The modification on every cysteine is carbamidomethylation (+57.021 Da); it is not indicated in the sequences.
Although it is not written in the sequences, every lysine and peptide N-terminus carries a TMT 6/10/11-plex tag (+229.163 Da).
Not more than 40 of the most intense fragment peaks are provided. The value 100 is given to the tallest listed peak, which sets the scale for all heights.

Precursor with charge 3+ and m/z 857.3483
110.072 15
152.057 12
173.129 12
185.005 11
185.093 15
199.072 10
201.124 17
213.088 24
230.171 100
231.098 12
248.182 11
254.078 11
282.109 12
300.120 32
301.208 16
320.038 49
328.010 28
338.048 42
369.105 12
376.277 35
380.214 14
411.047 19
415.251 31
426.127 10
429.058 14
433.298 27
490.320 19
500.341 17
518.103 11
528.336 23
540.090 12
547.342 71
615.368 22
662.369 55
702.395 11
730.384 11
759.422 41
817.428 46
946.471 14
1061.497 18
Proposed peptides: {"ANLSSDEDGS(ph)S(ph)DDEPDGGGK": "very high, 99%"}
Chemical formula: C90[13C]8H156N24[15N]2O50P2
Protein match: Transcriptional regulator ATRX (Atrx, Q61687)
Position in protein: 1261-1280
Species: Mus musculus
Peak labels: internal-LS-CO = 173.129 | internal-PD-CO = 185.093 | internal-LS = 201.124 | internal-PD = 213.088 | cleaved tag = 230.171 | b1+ = 301.208 | y1+ = 376.277 | y6++ = 380.214 | b2+ = 415.251 | y2+ = 433.298 | y3+ = 490.320 | a3+ = 500.341 | b3+ = 528.336 | y4+ = 547.342 | b4+ = 615.368 | y5+ = 662.369 | b5+ = 702.395 | y6+ = 759.422 | b6+ = 817.428 | b7+ = 946.471 | b8+ = 1061.497

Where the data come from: The sample analysed here came from Mus musculus. Sample conditions: strain: C57BL/6J; material: pancreatic islets.